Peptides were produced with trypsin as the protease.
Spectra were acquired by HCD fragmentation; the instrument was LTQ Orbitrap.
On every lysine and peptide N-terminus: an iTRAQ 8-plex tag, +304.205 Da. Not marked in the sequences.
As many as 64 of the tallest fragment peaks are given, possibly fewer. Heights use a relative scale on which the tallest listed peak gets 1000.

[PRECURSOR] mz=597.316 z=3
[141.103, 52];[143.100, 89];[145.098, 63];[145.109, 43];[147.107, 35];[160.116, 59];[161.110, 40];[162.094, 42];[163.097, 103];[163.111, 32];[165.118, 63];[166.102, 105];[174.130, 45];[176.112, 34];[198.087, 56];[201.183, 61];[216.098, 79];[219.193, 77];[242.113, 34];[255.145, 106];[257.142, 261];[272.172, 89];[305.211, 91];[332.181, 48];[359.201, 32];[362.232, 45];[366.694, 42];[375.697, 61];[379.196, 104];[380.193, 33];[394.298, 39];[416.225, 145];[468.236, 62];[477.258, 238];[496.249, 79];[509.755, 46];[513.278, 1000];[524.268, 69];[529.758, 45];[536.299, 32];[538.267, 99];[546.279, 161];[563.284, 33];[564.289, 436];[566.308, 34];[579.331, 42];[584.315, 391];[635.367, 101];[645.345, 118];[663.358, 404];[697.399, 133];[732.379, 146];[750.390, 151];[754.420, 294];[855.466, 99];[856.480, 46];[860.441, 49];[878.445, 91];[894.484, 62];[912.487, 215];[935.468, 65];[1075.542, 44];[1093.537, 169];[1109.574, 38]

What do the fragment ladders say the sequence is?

Taking the precursor at m/z 597.316 with its charge of 3+, we get a neutral mass of 1788.926 Da.

y series, C-terminal residue first, counted from water plus a proton (19.018):
y2 272.172: +253.154 = tentatively P + R, order unknown
y3 359.201: +87.029 = S
y4 416.225: +57.024 = G
y5 513.278: +97.053 = P
y6 584.315: +71.037 = A
y7 697.399: +113.084 = L/I
y8 754.420: +57.021 = G
y9 855.466: +101.046 = T
y10 912.487: +57.021 = G
What remains between the final y ion and the whole peptide (MH+)? 877.45 = a gap, not read here

With a proton (1.007) as the starting point, the b ladder from the N-terminus reads:
b1 362.232: +361.225 = G with the terminal +304.21
b2 477.258: +115.026 = D
b3 564.289: +87.031 = S
b4 663.358: +99.069 = V
b5 750.390: +87.032 = S
b6 878.445: +128.055 = Q
b7 935.468: +57.023 = G
b9 1093.537: +158.069 = tentatively A + S, or G + T, order unknown

These steps get as far as GDSVSQGTGLAPGS<gap 253.154>, leaving the gaps open. I and L are not distinguished.

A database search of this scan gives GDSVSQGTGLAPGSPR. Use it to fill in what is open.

253.154 = PR (calculated 253.154)
Whole peptide: calculated 1788.927 Da, measured 1788.926.

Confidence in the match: confident, 99%
Ion assignments: [(513.278, "y5"), (564.289, "b3"), (663.358, "b4"), (584.315, "y6"), (754.420, "y8"), (257.142, "y5++"), (477.258, "b2"), (912.487, "y10"), (1093.537, "b9"), (546.279, "b3-H2O"), (750.390, "b5"), (732.379, "b5-H2O"), (416.225, "y4"), (697.399, "y7"), (645.345, "b4-H2O"), (255.145, "y2-NH3"), (635.367, "a4"), (855.466, "y9"), (305.211, "whole tag"), (878.445, "b6"), (272.172, "y2"), (216.098, "internal SQ"), (496.249, "y5-NH3"), (935.468, "b7"), (894.484, "y10-H2O"), (198.087, "internal SQ-H2O"), (860.441, "b6-H2O"), (362.232, "b1"), (1075.542, "b9-H2O"), (1109.574, "y12-H2O"), (566.308, "y6-H2O"), (242.113, "internal PGS"), (359.201, "y3"), (536.299, "a3")]